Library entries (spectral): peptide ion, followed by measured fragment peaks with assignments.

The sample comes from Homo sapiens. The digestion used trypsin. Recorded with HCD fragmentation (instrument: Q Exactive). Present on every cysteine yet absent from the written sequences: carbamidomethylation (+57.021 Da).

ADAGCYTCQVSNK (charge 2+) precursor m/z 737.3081
129.102   427 [y1-H2O]; 130.086   110 [y1-NH3]; 133.043   208 [imm. C(cam)]
136.076   171 [imm. Y]; 141.066   115; 146.092   81
147.113   185 [y1]; 159.076   174 [a2]; 187.071   447 [b2]
198.087   50; 201.032   49; 208.389   37
218.059   109 [GC internal]; 226.118   66; 230.113   49 [a3]
244.092   83 [DAG internal]; 258.108   142 [b3]; 261.156   215 [y2]
269.124   58; 272.087   50; 289.096   297 [CQ internal]
296.106   96; 297.120   117 [b4-H2O]; 303.882   45
313.114   32; 315.130   142 [b4]; 332.156   142
348.187   767 [y3]; 384.150   76; 388.164   80 [CQV internal]
390.144   96 [TCQ internal]; 404.123   68 [DAGC internal]; 425.148   67 [CYT internal]
447.256   291 [y4]; 475.161   98 [b5]; 489.212   62 [TCQV internal]
553.206   74 [YTCQ internal]; 558.287   58 [y5-NH3]; 571.240   71 [y9-H2O^2]
575.314   162 [y5]; 580.245   73 [y9^2]; 582.210   32
609.321   133; 622.298   107; 652.275   54
667.251   63; 701.307   79; 718.315   53 [y6-NH3]
719.315   85; 719.416   76; 720.296   70
721.261   32 [b7-H2O]; 735.344   493 [y6]; 814.285   63
836.391   955 [y7]; 957.524   59; 981.441   55 [y8-H2O]
982.435   64 [y8-NH3]; 982.952   32; 999.454   999 [y8]
1000.348   98; 1159.485   293 [y9]; 1216.505   449 [y10]
1287.545   104 [y11]
Reliability: 99%

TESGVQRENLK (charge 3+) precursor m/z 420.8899
101.071   81 [imm. Q]; 102.055   113 [imm. E]; 110.072   258
120.081   388; 129.102   999 [y1-H2O]; 130.086   276 [y1-NH3]
131.081   47; 134.045   66; 136.075   119
140.070   176; 147.113   342 [y1]; 159.076   125
168.065   70; 175.119   157; 181.097   49
183.149   64; 185.092   100; 195.088   46
203.102   426 [a2]; 209.093   64; 213.123   42
219.149   338; 226.118   92 [SGV-H2O internal]; 231.097   124 [b2]
244.129   115 [SGV internal]; 260.197   59 [y2]; 292.656   70
333.176   107; 373.170   102 [ESGV internal]; 391.196   58
470.235   91; 472.269   126 [y8^2]; 478.213   98
481.218   73; 487.250   64; 501.261   51
503.232   46; 507.272   47 [y9-NH3^2]; 509.214   60
515.785   618 [y9^2]; 518.303   109; 520.239   103
521.242   194; 566.235   54; 571.302   141 [y10-H2O^2]
573.790   49; 580.307   137 [y10^2]; 584.303   239
593.240   198; 594.243   317; 608.274   78
633.296   61; 695.277   88; 723.299   60
740.309   71; 741.311   499; 769.431   57 [y6-H2O]
770.416   58 [y6-NH3]; 771.369   153; 787.441   82 [y6]
819.373   53; 856.464   129; 884.458   90
902.467   44
Reliability: 99%